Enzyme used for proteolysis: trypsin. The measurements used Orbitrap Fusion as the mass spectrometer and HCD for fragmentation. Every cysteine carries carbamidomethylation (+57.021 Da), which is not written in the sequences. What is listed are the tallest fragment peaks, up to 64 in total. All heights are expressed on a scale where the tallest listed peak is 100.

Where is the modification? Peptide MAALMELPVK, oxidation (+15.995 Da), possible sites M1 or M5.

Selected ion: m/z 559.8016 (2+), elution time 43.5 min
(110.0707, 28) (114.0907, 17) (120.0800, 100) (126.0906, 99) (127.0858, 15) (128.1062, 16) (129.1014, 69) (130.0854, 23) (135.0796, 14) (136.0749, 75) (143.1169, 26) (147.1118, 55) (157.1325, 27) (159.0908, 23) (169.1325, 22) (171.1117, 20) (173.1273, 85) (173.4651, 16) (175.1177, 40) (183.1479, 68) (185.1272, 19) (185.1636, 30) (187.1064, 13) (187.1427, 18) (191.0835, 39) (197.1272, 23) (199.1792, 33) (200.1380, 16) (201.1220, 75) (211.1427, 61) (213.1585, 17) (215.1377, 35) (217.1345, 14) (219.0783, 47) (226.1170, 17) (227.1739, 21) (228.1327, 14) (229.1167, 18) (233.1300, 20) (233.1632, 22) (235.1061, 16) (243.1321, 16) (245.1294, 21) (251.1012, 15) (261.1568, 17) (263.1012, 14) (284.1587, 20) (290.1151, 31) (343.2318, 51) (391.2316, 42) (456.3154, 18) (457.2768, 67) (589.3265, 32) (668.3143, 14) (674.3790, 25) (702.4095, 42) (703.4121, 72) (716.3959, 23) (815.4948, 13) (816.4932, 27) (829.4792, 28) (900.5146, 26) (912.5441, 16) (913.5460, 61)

M1 is the site: M(ox)AALMELPVK. The assignment to M1 agrees with b2 at 219.0783, b3 at 290.1151 and y7 at 829.4792, while the assignment to M5 does not.

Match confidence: firm
Annotation: y1-H2O (129.1014), y1-NH3 (130.0854), y1 (147.1118), a2 (191.0835), b2 (219.0783), b3-CH4SO (226.1170), b3 (290.1151), y3 (343.2318), y4 (456.3154), y6 (716.3959), y7 (829.4792), y8 (900.5146)